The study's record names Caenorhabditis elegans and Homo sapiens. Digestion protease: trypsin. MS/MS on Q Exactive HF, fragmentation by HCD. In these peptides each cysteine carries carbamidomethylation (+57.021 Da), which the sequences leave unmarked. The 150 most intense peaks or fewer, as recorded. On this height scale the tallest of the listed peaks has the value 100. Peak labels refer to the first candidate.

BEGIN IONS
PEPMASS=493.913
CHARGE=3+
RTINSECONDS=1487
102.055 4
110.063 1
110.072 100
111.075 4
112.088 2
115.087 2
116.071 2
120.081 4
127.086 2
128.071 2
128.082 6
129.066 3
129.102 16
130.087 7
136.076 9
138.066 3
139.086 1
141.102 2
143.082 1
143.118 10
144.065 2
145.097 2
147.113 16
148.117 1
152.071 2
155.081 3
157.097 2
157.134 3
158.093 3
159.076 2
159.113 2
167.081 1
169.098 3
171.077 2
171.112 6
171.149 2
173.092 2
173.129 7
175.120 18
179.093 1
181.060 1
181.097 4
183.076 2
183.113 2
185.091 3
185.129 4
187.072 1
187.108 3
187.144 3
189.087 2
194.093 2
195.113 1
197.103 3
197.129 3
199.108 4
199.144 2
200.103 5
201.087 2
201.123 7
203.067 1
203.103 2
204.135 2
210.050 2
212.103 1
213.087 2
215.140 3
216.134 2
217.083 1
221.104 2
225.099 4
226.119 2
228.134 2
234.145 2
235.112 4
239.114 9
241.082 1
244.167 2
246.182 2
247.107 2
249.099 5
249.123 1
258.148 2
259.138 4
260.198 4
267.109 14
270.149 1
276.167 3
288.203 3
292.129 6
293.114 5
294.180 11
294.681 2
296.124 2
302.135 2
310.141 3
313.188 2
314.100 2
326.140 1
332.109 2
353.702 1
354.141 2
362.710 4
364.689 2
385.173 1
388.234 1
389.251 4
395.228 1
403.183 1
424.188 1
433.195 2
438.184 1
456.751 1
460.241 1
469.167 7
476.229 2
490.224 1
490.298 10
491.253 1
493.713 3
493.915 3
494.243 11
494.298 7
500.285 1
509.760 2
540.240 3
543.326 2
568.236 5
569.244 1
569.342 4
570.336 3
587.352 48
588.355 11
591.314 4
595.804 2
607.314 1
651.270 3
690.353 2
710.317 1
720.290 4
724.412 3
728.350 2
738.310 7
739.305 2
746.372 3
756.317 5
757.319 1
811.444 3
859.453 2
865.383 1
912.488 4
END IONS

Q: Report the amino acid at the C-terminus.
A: R, arginine.

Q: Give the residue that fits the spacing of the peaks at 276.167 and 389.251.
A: Gap: 113.084 | Match: leucine or isoleucine (L/I) | Residue mass: 113.084

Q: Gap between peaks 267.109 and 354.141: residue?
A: gap=87.032; residue=serine (S); residue mass=87.032

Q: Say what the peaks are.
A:
ion	m/z
imm(E)	102.055
imm(H)	110.072
imm(H) M+1	111.075
imm(R-NH3)	112.088
y1-NH3	158.093
internal-TS-H2O	171.077
internal-PT-CO	171.112
internal-VT-CO	173.129
y1	175.120
internal-PT-H2O	181.097
internal-VT-H2O	183.113
internal-TI-CO	187.144
internal-TS	189.087
internal-SH-CO	197.103
internal-TI-H2O	197.129
internal-PT	199.108
internal-VT	201.123
internal-SD	203.067
internal-TI	215.140
internal-ES	217.083
internal-SH	225.099
a2	239.114
b2-H2O	249.099
y2-NH3	259.138
b2	267.109
y2	276.167
y5^2+	294.180
y5^2+ M+1	294.681
internal-SDV	302.135
internal-ESD-H2O	314.100
internal-ESD	332.109
y6-H2O^2+	353.702
b3	354.141
y6^2+	362.710
y3	389.251
internal-SDVT	403.183
b8-H2O^2+	438.184
y8^2+	456.751
b4	469.167
y4	490.298
precursor^3+	493.915
a5	540.240
b5	568.236
b5 M+1	569.244
y5-H2O	569.342
y5	587.352
y5 M+1	588.355
y11^2+	607.314
b6-H2O	651.270
y6	724.412
b7-H2O	738.310
b7	756.317
b7 M+1	757.319
y7	811.444
y8	912.488

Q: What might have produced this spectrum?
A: HESDVTSHPTITR - firm, 99%

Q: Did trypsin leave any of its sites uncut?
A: None were missed.

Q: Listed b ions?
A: b2, b3, b4, b5 and b7.

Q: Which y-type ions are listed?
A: y1, y2, y3, y4, y5, y6, y7, y8 and y11.